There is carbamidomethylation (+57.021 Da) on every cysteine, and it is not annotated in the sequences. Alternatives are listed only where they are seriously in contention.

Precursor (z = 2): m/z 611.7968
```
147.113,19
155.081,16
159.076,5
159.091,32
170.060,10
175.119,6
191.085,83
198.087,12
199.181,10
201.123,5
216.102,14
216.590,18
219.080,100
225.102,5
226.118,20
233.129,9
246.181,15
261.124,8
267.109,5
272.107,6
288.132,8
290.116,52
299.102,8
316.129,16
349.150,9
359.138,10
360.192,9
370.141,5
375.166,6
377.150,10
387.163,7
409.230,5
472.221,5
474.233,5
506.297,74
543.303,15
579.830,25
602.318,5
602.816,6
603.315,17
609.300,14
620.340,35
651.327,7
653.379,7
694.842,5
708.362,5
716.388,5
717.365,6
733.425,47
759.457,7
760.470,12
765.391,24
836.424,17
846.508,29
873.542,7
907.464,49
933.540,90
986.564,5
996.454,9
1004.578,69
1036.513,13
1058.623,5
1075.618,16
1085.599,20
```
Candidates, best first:
  WEAAGVAESFR [0.99]
Mods: none; Calculated monoisotopic mass: 1221.5778 Da; Mass error: +1.0 ppm; Matched intensity: 16%; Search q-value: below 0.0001
Peak assignments: 159.091 imm W | 175.119 y1 | 288.132 a2 | 316.129 b2 | 387.163 b3 | 609.300 y5 | 708.362 y6 | 765.391 y7 | 836.424 y8 | 907.464 y9 | 1036.513 y10
Apparently also in the isolation window: M[Oxidation]AASLLNPYVK (2+, m/z 611.83): 147.113 y1 | 219.080 b2 | 246.181 y2 | 290.116 b3 | 377.150 b4 | 506.297 y4 | 603.315 b6 | 620.340 y5 | 717.365 b7 | 733.425 y6 | 846.508 y7 | 933.540 y8 | 1004.578 y9 | 1075.618 y10

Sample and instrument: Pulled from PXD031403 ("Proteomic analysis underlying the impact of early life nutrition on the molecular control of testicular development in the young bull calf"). Species of origin: Bos taurus. Holstein bull calves were fed a high or moderate plane of nutrition for the first 12 weeks of life. Testes parenchyma proteomes were compared to see how early life nutrition affects testicular development. Conditions of this sample: material: testes parenchyma. Proteolysis: trypsin. Acquisition: HCD on Q Exactive.